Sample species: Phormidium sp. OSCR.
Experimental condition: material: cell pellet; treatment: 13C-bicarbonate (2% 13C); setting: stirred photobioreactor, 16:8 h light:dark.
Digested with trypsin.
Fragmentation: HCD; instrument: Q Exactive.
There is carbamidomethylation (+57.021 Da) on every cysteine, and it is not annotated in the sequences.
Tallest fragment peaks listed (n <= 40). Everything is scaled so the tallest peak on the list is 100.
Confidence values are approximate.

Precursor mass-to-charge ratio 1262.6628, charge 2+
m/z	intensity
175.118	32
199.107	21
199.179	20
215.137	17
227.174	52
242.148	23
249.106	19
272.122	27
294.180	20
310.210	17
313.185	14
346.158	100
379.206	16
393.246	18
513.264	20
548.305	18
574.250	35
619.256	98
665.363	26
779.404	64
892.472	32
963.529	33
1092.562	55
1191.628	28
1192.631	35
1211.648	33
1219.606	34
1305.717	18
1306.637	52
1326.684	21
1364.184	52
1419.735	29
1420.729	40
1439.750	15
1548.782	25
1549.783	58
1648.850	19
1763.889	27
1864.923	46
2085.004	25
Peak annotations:
y2 294.180
y3 393.246
y6 665.363
y7 779.404
y8 892.472
y9 963.529
y10 1092.562
y11 1191.628
y13 1419.735
y14 1548.782
b2 227.174
a2 199.179
y11 isotope 1192.631
y13 isotope 1420.729
First choice: ILLTGYTDVEDLVEAINSGQVFK, 99%
Modified residues: none | Monoisotopic mass: 2523.3108 Da | Mass error: +0.1 ppm | Share of listed intensity explained: 36% | Observed mass: 2523.311 Da